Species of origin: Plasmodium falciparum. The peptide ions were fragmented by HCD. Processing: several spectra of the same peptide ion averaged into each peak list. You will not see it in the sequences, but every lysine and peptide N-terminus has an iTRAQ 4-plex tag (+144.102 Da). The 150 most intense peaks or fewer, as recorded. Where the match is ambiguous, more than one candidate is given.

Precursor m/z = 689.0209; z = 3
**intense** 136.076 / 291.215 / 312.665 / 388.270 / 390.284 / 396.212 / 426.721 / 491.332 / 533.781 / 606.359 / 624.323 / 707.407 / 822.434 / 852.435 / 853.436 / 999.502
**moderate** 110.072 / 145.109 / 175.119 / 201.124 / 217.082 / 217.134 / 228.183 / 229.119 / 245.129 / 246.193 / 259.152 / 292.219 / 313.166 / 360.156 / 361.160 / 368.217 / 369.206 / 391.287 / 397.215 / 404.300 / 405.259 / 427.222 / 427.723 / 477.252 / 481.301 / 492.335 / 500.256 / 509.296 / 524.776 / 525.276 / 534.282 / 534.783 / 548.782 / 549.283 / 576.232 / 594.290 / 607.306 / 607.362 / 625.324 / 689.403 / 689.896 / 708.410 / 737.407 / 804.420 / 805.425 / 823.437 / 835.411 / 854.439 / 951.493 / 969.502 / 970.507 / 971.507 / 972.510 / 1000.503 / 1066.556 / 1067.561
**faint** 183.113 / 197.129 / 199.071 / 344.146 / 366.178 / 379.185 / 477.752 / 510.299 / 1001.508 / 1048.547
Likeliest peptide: NHIDLDFPFDTDTVK
Posterior probability: 0.99
Mods: only the fixed ones | Theoretical neutral mass: 2064.0408 Da | Residues the ladder does not order: none
Matched peaks: 110.072 imm. H, 145.109 intact tag, 183.113 int TV-H2O, 199.071 int DT-H2O, 201.124 int TV, 217.082 int DT, 217.134 int FP-CO, 229.119 int ID, 245.129 int FP, 259.152 b1, 291.215 y1, 292.219 y1 iso1, 312.665 b4++, 313.166 b4++ iso1, 344.146 int DLD, 360.156 int DFP, 361.160 int DFP iso1, 366.178 int HID, 368.217 a2, 369.206 b5++, 379.185 b2-NH3, 390.284 y2, 391.287 y2 iso1, 396.212 b2, 397.215 b2 iso1, 426.721 b6++, 427.222 b6++ iso1, 427.723 b6++ iso2, 481.301 a3, 491.332 y3, 492.335 y3 iso1, 500.256 b7++, 509.296 b3, 510.299 b3 iso1, 524.776 y8-H2O++, 525.276 y8-H2O++ iso1, 533.781 y8++, 534.282 y8++ iso1, 534.783 y8++ iso2, 548.782 b8++, 549.283 b8++ iso1, 576.232 int PFDTD, 606.359 y4, 607.362 y4 iso1, 624.323 b4, 625.324 b4 iso1, 707.407 y5, 708.410 y5 iso1, 737.407 b5, 804.420 y6-H2O, 805.425 y6-H2O iso1, 822.434 y6, 823.437 y6 iso1, 852.435 b6, 853.436 b6 iso1, 854.439 b6 iso2, 951.493 y7-H2O, 969.502 y7, 970.507 y7 iso1, 971.507 a7, 972.510 a7 iso1, 999.502 b7, 1000.503 b7 iso1, 1001.508 b7 iso2, 1048.547 y8-H2O, 1066.556 y8, 1067.561 y8 iso1